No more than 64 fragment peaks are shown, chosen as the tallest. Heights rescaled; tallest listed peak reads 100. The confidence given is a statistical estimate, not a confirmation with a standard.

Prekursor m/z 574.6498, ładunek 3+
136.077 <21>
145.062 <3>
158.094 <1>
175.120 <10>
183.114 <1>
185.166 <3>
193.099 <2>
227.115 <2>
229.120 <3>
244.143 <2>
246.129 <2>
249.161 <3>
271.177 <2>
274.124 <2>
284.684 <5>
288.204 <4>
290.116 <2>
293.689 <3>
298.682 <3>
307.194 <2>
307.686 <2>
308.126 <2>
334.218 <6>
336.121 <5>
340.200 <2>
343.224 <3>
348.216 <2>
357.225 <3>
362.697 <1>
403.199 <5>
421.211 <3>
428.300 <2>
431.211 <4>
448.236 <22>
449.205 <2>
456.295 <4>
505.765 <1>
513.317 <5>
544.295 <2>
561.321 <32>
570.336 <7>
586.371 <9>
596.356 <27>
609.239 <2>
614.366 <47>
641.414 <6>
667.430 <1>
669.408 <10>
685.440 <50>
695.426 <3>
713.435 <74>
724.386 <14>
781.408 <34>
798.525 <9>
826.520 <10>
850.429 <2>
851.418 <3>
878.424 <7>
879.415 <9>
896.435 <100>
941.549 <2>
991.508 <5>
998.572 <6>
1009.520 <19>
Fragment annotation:
y1	175.120
y2	288.204
y3	448.236
y4	561.321
y5	724.386
y5^2+	362.697
y6	781.408
y7	896.435
y8	1009.520
b2	244.143
b3	357.225
b4	456.295
b5	513.317
b6	614.366
b6^2+	307.686
b7	713.435
b8	826.520
b9	941.549
b10	998.572
y1-17	158.094
y2-17	271.177
y3-17	431.211
y4-17	544.295
y7-17	879.415
b2-17	227.115
b3-17	340.200
b6-18	596.356
b6-18^2+	298.682
b7-18	695.426
b7-18^2+	348.216
a4	428.300
a6	586.371
a7	685.440
a8	798.525
int(LN(+0.98))	229.120
int(LC(+57.02)-28)	246.129
int(LC(+57.02))	274.124
int(N(+0.98)GY)	336.121
int(LN(+0.98)GY)	449.205
imm. Y	136.077
Rank 1: SRLVGTVLN(+0.98)GYLC(+57.02)LR
Chance of being right: 99%
Elemental formula: C75H128N22O22S
Mass error: -1.1 ppm
Explained intensity: 87%
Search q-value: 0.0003

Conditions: Proteolytic enzyme: trypsin. Instrument = Orbitrap Exploris 480; fragmentation = HCD.